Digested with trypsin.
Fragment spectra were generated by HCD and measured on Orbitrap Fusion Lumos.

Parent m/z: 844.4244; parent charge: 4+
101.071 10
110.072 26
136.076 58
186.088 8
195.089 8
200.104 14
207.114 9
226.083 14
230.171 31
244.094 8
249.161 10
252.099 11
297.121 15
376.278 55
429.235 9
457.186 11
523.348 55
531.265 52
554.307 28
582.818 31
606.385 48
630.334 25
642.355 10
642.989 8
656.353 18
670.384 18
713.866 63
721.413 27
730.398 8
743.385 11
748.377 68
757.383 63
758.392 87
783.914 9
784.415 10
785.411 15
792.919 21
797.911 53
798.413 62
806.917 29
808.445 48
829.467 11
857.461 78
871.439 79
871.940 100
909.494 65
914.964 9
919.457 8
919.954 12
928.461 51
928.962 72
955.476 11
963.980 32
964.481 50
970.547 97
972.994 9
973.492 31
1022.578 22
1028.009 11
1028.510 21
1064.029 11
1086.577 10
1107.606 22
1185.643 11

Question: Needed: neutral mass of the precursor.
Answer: Evaluating 4 × (m/z − 1.00728) gives 3373.668 Da.

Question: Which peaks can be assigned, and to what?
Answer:
101.071  Imm-Q
110.072  Imm-H
136.076  Imm-Y
186.088  internal NA
195.089  internal HG
200.104  internal AQ
226.083  internal EN-H2O
230.171  cleaved tag
244.094  internal EN
376.278  y1
457.186  internal HGFD
523.348  y2
531.265  b3
554.307  b8++
582.818  b9++
606.385  y3-CH4SO
630.334  b4
656.353  b10++
670.384  y3
713.866  b11++
721.413  y4-CH4SO
730.398  a5
748.377  b12-H2O++
757.383  b12++
758.392  b5
785.411  y4
797.911  b13-H2O++
798.413  b13-H2O++ isotope
806.917  b13++
808.445  y5-CH4SO
829.467  a6
857.461  b6
871.439  b14++
871.940  b14++ isotope
909.494  y6-CH4SO
919.457  b15-H2O++
919.954  b15-NH3++
928.461  b15++
928.962  b15++ isotope
955.476  y6-H2O
963.980  b16++
964.481  b16++ isotope
970.547  b7
973.492  y6
1022.578  y7-CH4SO
1028.009  b17++
1028.510  b17++ isotope
1086.577  y7
1107.606  b8
1185.643  y8-CH4SO

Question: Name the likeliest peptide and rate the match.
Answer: (tmt)-GEDVQVLHGFDSVENAQAYLTSDM(ox)FK(tmt)
Conf.: confident
Close rivals: n/a

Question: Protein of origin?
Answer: DUF1330 domain-containing protein (Dhaf_0517, B8FUT8), residues 48 to 73.

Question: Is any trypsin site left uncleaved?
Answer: Missed sites: 0.

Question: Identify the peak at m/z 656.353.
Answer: m/z 656.353 corresponds to b10++, i.e. the first 10 residues (GEDVQVLHGF), charge 2+.